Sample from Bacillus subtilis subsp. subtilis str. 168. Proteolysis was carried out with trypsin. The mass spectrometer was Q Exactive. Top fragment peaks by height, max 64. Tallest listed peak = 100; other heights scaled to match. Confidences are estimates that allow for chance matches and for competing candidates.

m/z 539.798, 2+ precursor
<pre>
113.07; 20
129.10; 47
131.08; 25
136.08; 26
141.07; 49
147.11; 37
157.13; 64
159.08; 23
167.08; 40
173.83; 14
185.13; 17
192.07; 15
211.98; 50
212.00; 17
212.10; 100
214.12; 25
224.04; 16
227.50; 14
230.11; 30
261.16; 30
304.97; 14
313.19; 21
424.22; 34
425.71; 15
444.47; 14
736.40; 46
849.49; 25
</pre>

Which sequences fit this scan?
GTALVNVYNK (0.99)

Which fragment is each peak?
{"y1-H2O": 129.10, "a2": 131.08, "immonium Y": 136.08, "b2-H2O": 141.07, "y1": 147.11, "int AL-CO": 157.13, "b2": 159.08, "int AL": 185.13, "b3-H2O": 212.10, "int VN": 214.12, "b3": 230.11, "y2": 261.16, "int VNV": 313.19, "y3": 424.22, "y6": 736.40}

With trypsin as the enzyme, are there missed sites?
None were missed.

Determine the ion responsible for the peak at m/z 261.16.
For m/z 261.16, the assignment is y2: the last 2 residues (NK), charge 1+.